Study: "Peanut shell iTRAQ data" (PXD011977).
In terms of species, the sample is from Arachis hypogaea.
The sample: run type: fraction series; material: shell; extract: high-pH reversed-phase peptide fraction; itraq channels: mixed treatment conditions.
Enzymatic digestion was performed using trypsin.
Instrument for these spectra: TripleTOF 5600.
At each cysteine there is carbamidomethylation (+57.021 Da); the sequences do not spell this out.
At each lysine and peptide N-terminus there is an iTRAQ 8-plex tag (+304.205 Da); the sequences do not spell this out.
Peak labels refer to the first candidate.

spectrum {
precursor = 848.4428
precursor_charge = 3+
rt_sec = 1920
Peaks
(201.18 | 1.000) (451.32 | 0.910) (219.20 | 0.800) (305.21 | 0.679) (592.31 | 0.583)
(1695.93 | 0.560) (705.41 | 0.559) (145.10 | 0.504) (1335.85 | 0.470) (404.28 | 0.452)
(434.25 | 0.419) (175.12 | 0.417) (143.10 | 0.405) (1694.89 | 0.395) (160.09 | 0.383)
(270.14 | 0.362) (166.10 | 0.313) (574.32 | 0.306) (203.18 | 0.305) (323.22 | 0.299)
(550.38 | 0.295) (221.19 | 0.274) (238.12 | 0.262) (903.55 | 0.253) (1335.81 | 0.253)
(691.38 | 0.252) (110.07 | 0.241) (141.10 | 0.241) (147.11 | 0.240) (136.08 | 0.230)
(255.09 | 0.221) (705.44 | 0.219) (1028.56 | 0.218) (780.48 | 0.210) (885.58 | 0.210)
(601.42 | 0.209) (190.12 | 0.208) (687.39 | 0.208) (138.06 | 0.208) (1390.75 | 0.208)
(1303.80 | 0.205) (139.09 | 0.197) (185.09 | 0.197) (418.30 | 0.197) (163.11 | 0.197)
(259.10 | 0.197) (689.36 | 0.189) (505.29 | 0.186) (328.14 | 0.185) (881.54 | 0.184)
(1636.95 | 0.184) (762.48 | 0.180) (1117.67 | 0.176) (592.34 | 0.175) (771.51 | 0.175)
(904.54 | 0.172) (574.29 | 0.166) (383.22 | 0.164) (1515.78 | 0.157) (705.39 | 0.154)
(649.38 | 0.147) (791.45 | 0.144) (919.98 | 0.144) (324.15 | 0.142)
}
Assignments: 175.12 [y1] | 771.51 [y7] | 1515.78 [y14] | 434.25 [b1] | 505.29 [b2] | 592.31 [b3] | 705.41 [b4] | 1028.56 [b7] | 574.32 [b3-H2O] | 687.39 [b4-H2O]
Likeliest peptide: EASLPPEPSSDDENAVTLLVR (very likely, 90%)
Molecular formula: C102[13C]7H179N28[15N]O40
Calculated monoisotopic mass: 2542.3069 Da
Share of listed intensity explained: 17%
Backbone bonds with an ion: 7 of 20
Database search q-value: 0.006
Neutral mass: 2542.307 Da
Residues the ladder does not order: P5-E7, P8-N14, A15-V20